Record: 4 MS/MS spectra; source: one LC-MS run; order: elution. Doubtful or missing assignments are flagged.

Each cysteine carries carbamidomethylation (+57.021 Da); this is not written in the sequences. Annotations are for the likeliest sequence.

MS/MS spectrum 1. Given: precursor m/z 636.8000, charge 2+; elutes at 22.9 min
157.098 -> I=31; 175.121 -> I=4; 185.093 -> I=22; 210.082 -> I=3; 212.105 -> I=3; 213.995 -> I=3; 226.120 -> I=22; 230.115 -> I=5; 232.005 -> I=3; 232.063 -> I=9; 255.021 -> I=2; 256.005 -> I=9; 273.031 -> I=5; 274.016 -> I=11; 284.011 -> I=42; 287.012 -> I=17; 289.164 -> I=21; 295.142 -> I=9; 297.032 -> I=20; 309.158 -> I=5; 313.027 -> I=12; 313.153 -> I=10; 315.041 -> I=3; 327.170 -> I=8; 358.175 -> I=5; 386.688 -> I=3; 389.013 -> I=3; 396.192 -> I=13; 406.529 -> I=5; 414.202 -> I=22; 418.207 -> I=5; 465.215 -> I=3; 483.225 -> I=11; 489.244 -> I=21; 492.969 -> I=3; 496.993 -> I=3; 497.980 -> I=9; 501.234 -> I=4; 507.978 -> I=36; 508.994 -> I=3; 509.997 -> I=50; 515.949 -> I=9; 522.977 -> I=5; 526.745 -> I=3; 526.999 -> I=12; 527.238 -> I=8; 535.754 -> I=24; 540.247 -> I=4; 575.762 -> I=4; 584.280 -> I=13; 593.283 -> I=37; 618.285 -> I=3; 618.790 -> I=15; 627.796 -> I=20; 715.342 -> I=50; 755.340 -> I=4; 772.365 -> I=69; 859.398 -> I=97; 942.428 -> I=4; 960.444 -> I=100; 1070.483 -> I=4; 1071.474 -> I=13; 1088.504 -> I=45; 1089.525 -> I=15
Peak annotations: [(175.121, "y1+"), (289.164, "y2+"), (418.207, "y3+"), (489.244, "y4+"), (618.285, "y5+"), (715.342, "y6+"), (358.175, "y6++"), (772.365, "y7+"), (386.688, "y7++"), (859.398, "y8+"), (960.444, "y9+"), (1088.504, "y10+"), (593.283, "y11++"), (185.093, "b2+"), (313.153, "b3+"), (414.202, "b4+"), (501.234, "b5+"), (755.340, "y7-NH3+"), (942.428, "y9-H2O+"), (1071.474, "y10-NH3+"), (535.754, "y10-H2O++"), (584.280, "y11-H2O++"), (295.142, "b3-H2O+"), (396.192, "b4-H2O+"), (483.225, "b5-H2O+"), (540.247, "b6-H2O+"), (157.098, "a2+"), (627.796, "precursor-H2O++"), (212.105, "QT-H2O internal"), (226.120, "PQ internal"), (230.115, "QT internal"), (309.158, "PQT-H2O internal"), (327.170, "PQT internal")]
Candidates, best first: {"SPQTSGPEAENR": "confident, 99%"}
Modifications: none
Source protein: CapZ-interacting protein (RCSD1, Q6JBY9)
Location: 284-295
Measured neutral mass: 1271.585 Da
Order taken from the database: none

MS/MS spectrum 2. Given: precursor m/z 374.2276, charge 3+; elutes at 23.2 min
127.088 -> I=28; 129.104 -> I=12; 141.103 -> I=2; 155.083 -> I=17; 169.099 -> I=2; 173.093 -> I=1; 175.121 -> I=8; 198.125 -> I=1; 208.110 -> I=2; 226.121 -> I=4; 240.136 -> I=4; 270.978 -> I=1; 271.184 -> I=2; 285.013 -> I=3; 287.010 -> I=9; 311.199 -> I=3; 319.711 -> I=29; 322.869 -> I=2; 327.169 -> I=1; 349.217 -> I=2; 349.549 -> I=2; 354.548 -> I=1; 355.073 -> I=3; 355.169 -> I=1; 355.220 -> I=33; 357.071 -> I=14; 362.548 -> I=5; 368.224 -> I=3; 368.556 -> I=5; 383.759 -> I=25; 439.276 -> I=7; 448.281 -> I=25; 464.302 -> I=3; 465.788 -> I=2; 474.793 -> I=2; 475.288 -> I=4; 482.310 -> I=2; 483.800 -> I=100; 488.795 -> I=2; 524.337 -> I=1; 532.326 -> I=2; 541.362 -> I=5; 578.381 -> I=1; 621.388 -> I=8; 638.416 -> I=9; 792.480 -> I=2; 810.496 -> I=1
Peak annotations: [(175.121, "y1+"), (541.362, "y4+"), (271.184, "y4++"), (638.416, "y5+"), (319.711, "y5++"), (383.759, "y6++"), (448.281, "y7++"), (483.800, "y8++"), (322.869, "y8+++"), (532.326, "y9++"), (355.220, "y9+++"), (155.083, "b2+"), (226.121, "b3+"), (524.337, "y4-NH3+"), (621.388, "y5-NH3+"), (311.199, "y5-NH3++"), (439.276, "y7-H2O++"), (474.793, "y8-H2O++"), (475.288, "y8-NH3++"), (208.110, "b3-H2O+"), (127.088, "a2+"), (198.125, "a3+"), (368.224, "precursor-H2O+++"), (368.556, "precursor-NH3+++"), (141.103, "PA-CO internal"), (169.099, "PA internal"), (464.302, "PPLR internal")]
Candidates, best first: {"GPAEKPPLRR": "confident, 99%"}
Modifications: none
Source protein: CapZ-interacting protein (RCSD1, Q6JBY9)
Location: 232-241
Measured neutral mass: 1119.661 Da
Order taken from the database: P7-R9

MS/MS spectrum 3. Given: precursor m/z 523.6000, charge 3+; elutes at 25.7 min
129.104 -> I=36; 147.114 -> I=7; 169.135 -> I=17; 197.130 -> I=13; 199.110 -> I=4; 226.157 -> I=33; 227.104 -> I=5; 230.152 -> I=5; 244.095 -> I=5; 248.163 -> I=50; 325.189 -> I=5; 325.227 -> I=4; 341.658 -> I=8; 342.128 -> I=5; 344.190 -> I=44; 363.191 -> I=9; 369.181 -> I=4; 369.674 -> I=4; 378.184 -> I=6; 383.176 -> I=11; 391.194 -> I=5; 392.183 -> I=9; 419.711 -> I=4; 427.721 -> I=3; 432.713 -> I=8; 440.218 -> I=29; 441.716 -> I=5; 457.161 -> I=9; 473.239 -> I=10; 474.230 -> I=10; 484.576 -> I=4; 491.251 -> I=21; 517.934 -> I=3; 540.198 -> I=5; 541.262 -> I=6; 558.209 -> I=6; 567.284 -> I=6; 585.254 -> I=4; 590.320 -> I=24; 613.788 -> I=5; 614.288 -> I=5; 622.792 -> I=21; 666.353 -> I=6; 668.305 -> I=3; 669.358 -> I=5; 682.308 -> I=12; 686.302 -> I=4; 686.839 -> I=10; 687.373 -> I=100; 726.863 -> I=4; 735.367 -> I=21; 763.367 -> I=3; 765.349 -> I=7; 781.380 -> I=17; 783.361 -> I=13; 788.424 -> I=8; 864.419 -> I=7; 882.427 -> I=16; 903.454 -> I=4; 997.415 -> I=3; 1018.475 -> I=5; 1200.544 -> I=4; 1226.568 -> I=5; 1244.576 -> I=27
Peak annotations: [(147.114, "y1+"), (248.163, "y2+"), (363.191, "y3+"), (491.251, "y4+"), (590.320, "y5+"), (687.373, "y6+"), (344.190, "y6++"), (788.424, "y7+"), (903.454, "y8+"), (1018.475, "y9+"), (1244.576, "y11+"), (622.792, "y11++"), (686.839, "y12++"), (735.367, "y13++"), (197.130, "b2+"), (325.227, "b3+"), (666.353, "b6+"), (781.380, "b7+"), (391.194, "b7++"), (882.427, "b8+"), (441.716, "b8++"), (129.104, "y1-H2O+"), (230.152, "y2-H2O+"), (473.239, "y4-H2O+"), (669.358, "y6-H2O+"), (1226.568, "y11-H2O+"), (613.788, "y11-H2O++"), (763.367, "b7-H2O+"), (864.419, "b8-H2O+"), (432.713, "b8-H2O++"), (169.135, "a2+"), (199.110, "TP internal"), (226.157, "PK internal"), (227.104, "PE internal"), (244.095, "QD internal"), (325.189, "PVQ internal"), (440.218, "PVQD internal"), (457.161, "PEDD internal"), (558.209, "PEDDT internal"), (567.284, "PKPED internal"), (682.308, "PKPEDD internal"), (614.288, "y11-H2O++ isotope")]
Candidates, best first: {"VPKPEDDTPVQDTK": "confident, 99%"}
Modifications: none
Source protein: CapZ-interacting protein (RCSD1, Q6JBY9)
Location: 402-415
Measured neutral mass: 1567.778 Da
Order taken from the database: P4-E5

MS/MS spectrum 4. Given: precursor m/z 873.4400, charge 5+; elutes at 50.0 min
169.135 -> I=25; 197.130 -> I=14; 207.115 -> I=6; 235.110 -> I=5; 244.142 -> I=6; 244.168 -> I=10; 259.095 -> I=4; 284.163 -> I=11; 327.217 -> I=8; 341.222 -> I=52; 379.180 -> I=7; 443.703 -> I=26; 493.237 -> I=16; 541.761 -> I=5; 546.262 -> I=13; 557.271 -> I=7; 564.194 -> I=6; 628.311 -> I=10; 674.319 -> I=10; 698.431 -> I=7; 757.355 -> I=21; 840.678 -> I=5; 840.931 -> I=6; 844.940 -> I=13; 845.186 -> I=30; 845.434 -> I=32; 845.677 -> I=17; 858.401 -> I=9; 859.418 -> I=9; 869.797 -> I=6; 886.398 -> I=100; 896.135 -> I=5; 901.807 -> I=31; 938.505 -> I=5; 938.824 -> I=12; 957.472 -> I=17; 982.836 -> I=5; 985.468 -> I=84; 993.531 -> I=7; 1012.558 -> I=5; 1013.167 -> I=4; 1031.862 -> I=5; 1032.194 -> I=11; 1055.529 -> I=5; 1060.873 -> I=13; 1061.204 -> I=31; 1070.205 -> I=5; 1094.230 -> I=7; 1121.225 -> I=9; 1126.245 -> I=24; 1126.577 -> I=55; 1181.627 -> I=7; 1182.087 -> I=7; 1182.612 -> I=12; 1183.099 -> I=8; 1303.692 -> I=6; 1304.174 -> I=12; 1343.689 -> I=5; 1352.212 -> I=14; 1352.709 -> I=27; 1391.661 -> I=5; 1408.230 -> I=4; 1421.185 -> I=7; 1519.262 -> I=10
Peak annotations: [(244.142, "b2+"), (557.271, "b5+"), (628.311, "b6+"), (757.355, "b7+"), (379.180, "b7++"), (886.398, "b8+"), (443.703, "b8++"), (985.468, "b9+"), (493.237, "b9++"), (541.761, "b10++"), (858.401, "a8+"), (957.472, "a9+"), (284.163, "PVS internal"), (546.262, "PVSFD internal"), (674.319, "PVSFDQ internal")]
Candidates, best first: {"SRPSEAEEVPVSFDQPPEGSHLPCYNKVRTRGSIKRRP": "possible, 60%"}
Measured neutral mass: 4362.164 Da

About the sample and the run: The sample was prepared from Homo sapiens. Fragmentation mode: HCD.